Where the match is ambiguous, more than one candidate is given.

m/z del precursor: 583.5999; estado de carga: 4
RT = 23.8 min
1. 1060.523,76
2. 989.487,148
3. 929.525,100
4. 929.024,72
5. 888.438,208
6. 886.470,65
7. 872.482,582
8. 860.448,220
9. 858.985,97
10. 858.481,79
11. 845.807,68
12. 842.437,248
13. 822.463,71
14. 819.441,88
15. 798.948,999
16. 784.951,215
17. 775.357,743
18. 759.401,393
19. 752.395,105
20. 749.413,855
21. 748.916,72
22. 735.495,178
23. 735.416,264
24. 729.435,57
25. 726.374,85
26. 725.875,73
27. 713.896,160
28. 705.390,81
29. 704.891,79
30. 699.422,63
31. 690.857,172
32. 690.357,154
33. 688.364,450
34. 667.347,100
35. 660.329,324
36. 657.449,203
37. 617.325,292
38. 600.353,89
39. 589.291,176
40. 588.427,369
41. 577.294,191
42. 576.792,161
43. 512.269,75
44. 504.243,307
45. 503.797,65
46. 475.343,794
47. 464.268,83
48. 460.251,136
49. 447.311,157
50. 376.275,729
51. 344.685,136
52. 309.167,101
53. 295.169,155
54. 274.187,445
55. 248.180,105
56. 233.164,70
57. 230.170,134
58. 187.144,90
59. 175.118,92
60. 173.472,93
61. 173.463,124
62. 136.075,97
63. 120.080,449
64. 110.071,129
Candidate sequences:
- (tmt)-EAAVVVSRPGSGSAVFLVK(tmt), probable, 90%
Error: -1.0 ppm
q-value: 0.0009
Measured neutral mass: 2330.370 Da
Labelled peaks:
120.080,immonium F
230.170,whole tag
376.275,y_1
475.343,y_2
588.427,y_3
600.353,b_4
699.422,b_5
704.891,b_13-H2O^2+
705.390,b_13-H2O^2+ isotope
713.896,b_13^2+
735.495,y_4
749.413,b_14^2+
798.948,b_15^2+
872.482,b_16^2+
929.024,b_17^2+
929.525,b_17^2+ isotope
Probably mixed in: (tmt)-NC(cam)IAATLDAEADVR (3+, m/z 583.30): y_1 175.118, y_2 274.187, y_4 460.251, b_2 504.243, y_5 589.291, b_3 617.325, y_6 660.329, b_4 688.364, b_5 759.401, y_7 775.357, b_6 860.448, y_8 888.438, y_9 989.487, y_10 1060.523

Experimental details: The sample originates from Thermochaetoides thermophila. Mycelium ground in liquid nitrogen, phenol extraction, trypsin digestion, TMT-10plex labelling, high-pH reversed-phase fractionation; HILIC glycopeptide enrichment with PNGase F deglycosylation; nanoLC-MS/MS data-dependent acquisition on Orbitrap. Experimental condition: strain: CGMCC 3.17990; material: mycelium; medium: CCM medium; time: 3 days growth; temperature: 30, 50 and 55 °C mixed in one TMT set; fraction: 6. Proteolysis was carried out with trypsin. For these measurements the instrument was Q Exactive Plus and fragmentation was done by HCD.